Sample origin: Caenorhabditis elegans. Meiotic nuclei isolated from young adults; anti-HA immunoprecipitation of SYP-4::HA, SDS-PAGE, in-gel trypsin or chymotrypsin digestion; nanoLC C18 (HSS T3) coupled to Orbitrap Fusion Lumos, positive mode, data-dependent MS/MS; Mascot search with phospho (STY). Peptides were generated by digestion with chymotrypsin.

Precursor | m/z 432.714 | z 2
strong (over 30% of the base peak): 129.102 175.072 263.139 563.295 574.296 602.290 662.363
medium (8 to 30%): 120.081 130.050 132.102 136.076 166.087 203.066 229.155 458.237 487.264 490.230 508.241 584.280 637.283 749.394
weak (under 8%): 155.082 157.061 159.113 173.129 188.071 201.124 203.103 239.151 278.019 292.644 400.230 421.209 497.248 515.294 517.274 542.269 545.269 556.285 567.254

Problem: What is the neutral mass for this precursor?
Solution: 863.413 Da [(m/z − 1.00728) × 2].

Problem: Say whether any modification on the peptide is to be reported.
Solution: None to report.

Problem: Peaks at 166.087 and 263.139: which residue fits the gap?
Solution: The gap equals 97.052 and corresponds to proline (P), which has a residue mass of 97.053.

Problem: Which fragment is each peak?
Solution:
| m/z | ion |
|---|---|
| 166.087 | y_1 |
| 263.139 | y_2 |
| 563.295 | y_5 |
| 662.363 | y_6 |
| 749.394 | y_7 |
| 203.066 | b_2 |
| 458.237 | b_4 |
| 545.269 | b_5 |
| 602.290 | b_6 |
| 584.280 | b_6-H2O |
| 292.644 | b_6-H2O++ |
| 175.072 | a_2 |
| 517.274 | a_5 |
| 574.296 | a_6 |
| 155.082 | internal GP |
| 400.230 | internal VRSG |
| 120.081 | immonium F |

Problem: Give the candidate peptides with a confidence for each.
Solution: DSVRSGPF (confident, 99%)